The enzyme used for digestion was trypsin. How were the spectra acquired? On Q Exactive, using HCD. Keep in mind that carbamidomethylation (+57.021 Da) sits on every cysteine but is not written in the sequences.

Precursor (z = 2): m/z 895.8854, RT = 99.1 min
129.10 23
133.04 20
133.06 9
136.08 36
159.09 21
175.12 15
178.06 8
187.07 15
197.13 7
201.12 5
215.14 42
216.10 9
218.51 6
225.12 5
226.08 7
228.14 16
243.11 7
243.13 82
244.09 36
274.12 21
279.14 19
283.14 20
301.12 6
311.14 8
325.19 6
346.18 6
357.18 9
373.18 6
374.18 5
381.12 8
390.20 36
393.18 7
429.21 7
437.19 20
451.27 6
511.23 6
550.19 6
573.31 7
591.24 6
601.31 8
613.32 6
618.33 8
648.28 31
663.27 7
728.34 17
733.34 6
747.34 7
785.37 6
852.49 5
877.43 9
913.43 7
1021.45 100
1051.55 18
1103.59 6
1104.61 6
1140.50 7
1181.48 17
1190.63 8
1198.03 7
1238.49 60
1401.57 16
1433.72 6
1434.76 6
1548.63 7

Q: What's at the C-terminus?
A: Residue: arginine (R).

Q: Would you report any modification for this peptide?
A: No modifications to list.

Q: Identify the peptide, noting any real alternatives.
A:
- IEFYGCPFECESPR	confident, 99%

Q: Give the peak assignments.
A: 133.04 = C(cam) immonium, 136.08 = Y immonium, 175.12 = y1, 215.14 = a2, 225.12 = b2-H2O, 243.13 = b2, 283.14 = FY-CO internal, 311.14 = FY internal, 374.18 = PFE internal, 381.12 = YGC internal, 390.20 = b3, 511.23 = y8^2, 591.24 = y9^2, 648.28 = y5, 1021.45 = y8, 1181.48 = y9, 1238.49 = y10, 1401.57 = y11, 1548.63 = y12

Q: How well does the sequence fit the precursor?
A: Error in ppm: +6.8 (calculated m/z 895.8793).

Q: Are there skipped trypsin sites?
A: Missed cleavages: none.

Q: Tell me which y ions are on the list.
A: y1, y5, y8, y9, y10, y11 and y12.